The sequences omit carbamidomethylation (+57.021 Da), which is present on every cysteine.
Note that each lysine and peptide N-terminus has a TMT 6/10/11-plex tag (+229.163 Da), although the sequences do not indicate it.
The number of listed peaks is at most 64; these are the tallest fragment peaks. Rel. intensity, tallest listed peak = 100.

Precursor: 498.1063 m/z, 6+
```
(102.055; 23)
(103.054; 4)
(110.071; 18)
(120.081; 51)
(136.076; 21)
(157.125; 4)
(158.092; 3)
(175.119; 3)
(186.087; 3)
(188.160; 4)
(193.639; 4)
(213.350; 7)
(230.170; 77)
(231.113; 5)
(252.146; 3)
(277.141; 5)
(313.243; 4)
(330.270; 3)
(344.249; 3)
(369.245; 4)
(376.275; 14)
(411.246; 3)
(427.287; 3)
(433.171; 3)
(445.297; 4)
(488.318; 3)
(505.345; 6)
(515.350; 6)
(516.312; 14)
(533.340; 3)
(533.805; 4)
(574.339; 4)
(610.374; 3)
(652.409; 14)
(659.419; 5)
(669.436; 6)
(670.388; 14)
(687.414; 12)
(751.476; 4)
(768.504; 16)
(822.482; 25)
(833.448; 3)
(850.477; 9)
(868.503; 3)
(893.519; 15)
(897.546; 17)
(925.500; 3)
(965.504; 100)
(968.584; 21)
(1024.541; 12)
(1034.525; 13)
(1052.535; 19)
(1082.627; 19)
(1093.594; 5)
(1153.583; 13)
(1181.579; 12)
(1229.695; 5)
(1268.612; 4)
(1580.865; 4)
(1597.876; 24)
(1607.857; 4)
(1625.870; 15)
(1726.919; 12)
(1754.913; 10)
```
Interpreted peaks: 376.275 [y1 +K]; 669.436 [y3 +HR]; 768.504 [y4 +V]; 897.546 [y5 +E]; 968.584 [y6 +A]; 1082.627 [y7 +N]; 1229.695 [y8 +F]; 193.639 [b1^2+ +R]; 533.340 [b2 +F]; 687.414 [b4 +PG]; 850.477 [b5 +Y]; 965.504 [b6 +D]; 1052.535 [b7 +S]; 1181.579 [b8 +E]; 1268.612 [b9 +S]; 1625.870 [b10 +K]; 1754.913 [b11 +E]; 515.350 [y2-NH3]; 652.409 [y3-NH3]; 751.476 [y4-NH3]; 516.312 [b2-NH3]; 670.388 [b4-NH3]; 833.448 [b5-NH3]; 1034.525 [b7-H2O]; 1607.857 [b10-H2O]; 505.345 [a2]; 659.419 [a4]; 822.482 [a5]; 1024.541 [a7]; 1153.583 [a8]; 1597.876 [a10]; 1726.919 [a11]; 158.092 [int(NA-CO)]; 186.087 [int(NA)]; 427.287 [int(SK-H2O)]; 433.171 [int(PGYD)]; 445.297 [int(SK)]; 574.339 [int(ESK)]; 102.055 [E immonium]; 110.071 [H immonium]; 120.081 [F immonium]; 136.076 [Y immonium]; 230.170 [whole tag]
Best match: RFPGYDSESKEFNAEVHRK
How sure: 99%
Chemical formula: C125[13C]12H210N33[15N]3O38
Error: +0.7 ppm
Explained intensity: 88%
Cleavages seen: 16 of 18
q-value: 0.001
Source protein: Large ribosomal subunit protein uL18 (RPL5, P46777)
Taxon: Homo sapiens
Neutral mass: 2982.594 Da
Residues whose order the peaks leave open: P3-G4, H17-R18

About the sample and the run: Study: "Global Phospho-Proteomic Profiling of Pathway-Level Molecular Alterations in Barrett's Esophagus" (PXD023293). Source organism: Homo sapiens. Protein digestion was performed with trypsin. The data come from Q Exactive HF-X. The software merged each recognised isotope cluster into one peak at charge 1.